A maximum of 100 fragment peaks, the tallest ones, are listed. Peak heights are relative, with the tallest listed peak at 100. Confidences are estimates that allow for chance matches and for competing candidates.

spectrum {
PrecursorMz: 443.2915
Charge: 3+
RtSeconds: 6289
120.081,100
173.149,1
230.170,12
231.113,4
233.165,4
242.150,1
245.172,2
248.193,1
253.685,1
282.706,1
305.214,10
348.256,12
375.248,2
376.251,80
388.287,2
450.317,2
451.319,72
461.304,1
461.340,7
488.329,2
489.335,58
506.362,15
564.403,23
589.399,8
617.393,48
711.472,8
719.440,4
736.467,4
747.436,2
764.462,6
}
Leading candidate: [TMTpro]-AAAVFIK[TMTpro] [more likely than not]; or [TMTpro]-GLAAFLK[TMTpro] [less likely]
Another sequence also explains some of the peaks.
Observed mass: 1326.853 Da
Fragment assignments (best match): 120.081 is immonium F; 242.150 is internal AAV; 282.706 is y2++; 305.214 is tag ion; 348.256 is a1; 376.251 is b1; 451.319 is y1; 564.403 is y2; 589.399 is a4; 617.393 is b4; 711.472 is y3; 736.467 is a5; 764.462 is b5

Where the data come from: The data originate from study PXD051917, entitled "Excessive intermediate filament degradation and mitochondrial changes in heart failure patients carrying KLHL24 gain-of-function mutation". The origin of the sample is Homo sapiens. Proteolytic enzyme: trypsin. The mass spectrometer used was Orbitrap Exploris 480, with HCD as the fragmentation method.